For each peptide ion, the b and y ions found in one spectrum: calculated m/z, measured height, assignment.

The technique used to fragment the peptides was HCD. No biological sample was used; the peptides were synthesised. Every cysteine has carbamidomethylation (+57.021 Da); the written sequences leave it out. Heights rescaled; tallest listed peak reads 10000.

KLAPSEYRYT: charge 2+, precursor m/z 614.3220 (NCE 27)
242.19: 1899 (b2),
283.13: 100 (y2),
313.22: 4399 (b3),
439.23: 100 (y3),
458.21: 2300 (y7++),
473.26: 300 (b8++),
493.73: 2300 (y8++),
554.79: 400 (b9++),
602.29: 1400 (y4),
626.35: 400 (b6),
731.34: 300 (y5),
818.37: 900 (y6),
915.42: 10000 (y7),
986.46: 7202 (y8),
1099.54: 3000 (y9)

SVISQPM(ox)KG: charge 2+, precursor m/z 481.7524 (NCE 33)
187.11: 4900 (b2),
204.13: 700 (y2),
300.19: 600 (b3),
351.17: 500 (y3),
387.22: 200 (b4),
388.70: 200 (y7++),
448.22: 10000 (y4),
576.28: 300 (y5),
663.31: 3799 (y6),
759.37: 200 (b7),
776.40: 3701 (y7)

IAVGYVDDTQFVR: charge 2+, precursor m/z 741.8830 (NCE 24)
175.12: 2900 (y1),
185.13: 8198 (b2),
274.19: 1899 (y2),
284.20: 2700 (b3),
341.22: 2100 (b4),
421.26: 1400 (y3),
504.28: 3501 (b5),
549.31: 800 (y4),
571.78: 1000 (y9++),
600.29: 800 (y10++),
603.35: 1801 (b6),
649.82: 10000 (y11++),
685.34: 2300 (y12++),
718.38: 700 (b7),
765.39: 2300 (y6),
880.42: 9800 (y7),
979.48: 9902 (y8),
1142.55: 3101 (y9),
1199.57: 9702 (y10),
1298.64: 2600 (y11),
1369.67: 400 (y12)

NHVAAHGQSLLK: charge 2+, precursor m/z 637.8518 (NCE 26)
147.11: 1300 (y1),
252.11: 10000 (b2),
260.20: 1000 (y2),
351.18: 6699 (b3),
422.21: 1400 (b4),
451.71: 1500 (b9++),
460.31: 1000 (y4),
493.25: 1899 (b5),
508.26: 2100 (b10++),
564.80: 1400 (b11++),
580.83: 2500 (y11++),
630.31: 800 (b6),
645.39: 1400 (y6),
782.45: 2500 (y7),
853.49: 2200 (y8),
924.53: 9902 (y9),
1015.51: 700 (b10),
1023.59: 7002 (y10),
1128.59: 1300 (b11)

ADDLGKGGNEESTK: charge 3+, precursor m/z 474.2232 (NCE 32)
147.11: 2300 (y1),
187.07: 4800 (b2),
248.16: 1400 (y2),
302.10: 2800 (b3),
335.19: 2400 (y3),
464.24: 1000 (y4),
475.23: 2100 (y9++),
503.74: 8501 (y10++),
560.29: 5601 (y11++),
593.28: 800 (y5),
617.80: 6699 (y12++),
675.31: 3899 (y13++),
707.32: 300 (y6),
764.34: 1200 (y7),
821.36: 10000 (y8),
949.46: 900 (y9),
1006.48: 1899 (y10)

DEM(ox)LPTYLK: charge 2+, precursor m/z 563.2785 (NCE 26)
147.11: 1000 (y1),
245.08: 2100 (b2),
260.20: 700 (y2),
311.18: 100 (y5++),
392.11: 5601 (b3),
423.26: 500 (y3),
441.24: 1400 (y7++),
505.20: 800 (b4),
505.76: 300 (y8++),
524.31: 500 (y4),
621.36: 10000 (y5),
734.44: 3701 (y6),
866.36: 200 (b7),
881.48: 3000 (y7),
979.44: 200 (b8)